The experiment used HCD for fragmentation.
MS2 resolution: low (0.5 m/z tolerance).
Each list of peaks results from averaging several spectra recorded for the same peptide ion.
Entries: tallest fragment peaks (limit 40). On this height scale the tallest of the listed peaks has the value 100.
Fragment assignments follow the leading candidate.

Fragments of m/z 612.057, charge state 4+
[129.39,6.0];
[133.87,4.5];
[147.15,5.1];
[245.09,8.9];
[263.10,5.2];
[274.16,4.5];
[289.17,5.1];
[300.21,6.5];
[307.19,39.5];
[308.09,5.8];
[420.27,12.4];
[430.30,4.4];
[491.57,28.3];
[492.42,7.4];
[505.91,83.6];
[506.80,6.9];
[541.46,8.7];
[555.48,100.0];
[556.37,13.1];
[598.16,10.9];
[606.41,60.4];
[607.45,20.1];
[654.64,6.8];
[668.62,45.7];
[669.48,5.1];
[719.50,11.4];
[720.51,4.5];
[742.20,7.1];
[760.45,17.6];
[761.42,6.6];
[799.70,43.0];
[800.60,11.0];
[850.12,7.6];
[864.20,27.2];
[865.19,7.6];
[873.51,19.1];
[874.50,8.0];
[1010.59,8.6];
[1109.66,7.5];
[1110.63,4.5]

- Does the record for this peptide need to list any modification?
  Yes, it bears carbamidomethylation on C20.

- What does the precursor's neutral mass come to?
  A neutral mass of 2444.199 Da follows from (m/z − 1.00728) × 4.

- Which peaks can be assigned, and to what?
  147.15 = y1, 289.17 = y2-H2O, 307.19 = y2, 420.27 = y3, 430.30 = b4, 491.57 = y4, 492.42 = y4 13C, 505.91 = b9++, 555.48 = b10++, 606.41 = y5, 607.45 = y5 13C, 668.62 = b12++, 719.50 = y6, 720.51 = y6 13C, 742.20 = b13++, 760.45 = b7, 761.42 = b7 13C, 799.70 = b14++, 864.20 = b15++, 873.51 = b8, 874.50 = b8 13C, 1010.59 = b9, 1109.66 = b10

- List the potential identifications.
  TRGDQSDLHVIIFDEIDAIC(cam)K, very strong, 99%

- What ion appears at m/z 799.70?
  Identity of m/z 799.70: b14++ - the first 14 residues (TRGDQSDLHVIIFD), charge 2+.

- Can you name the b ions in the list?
  b4, b7, b8, b9, b10, b12, b13, b14 and b15.

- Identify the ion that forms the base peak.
  m/z 555.48 corresponds to b10++, i.e. the first 10 residues (TRGDQSDLHV), charge 2+.

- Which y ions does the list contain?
  y1, y2, y3, y4, y5 and y6.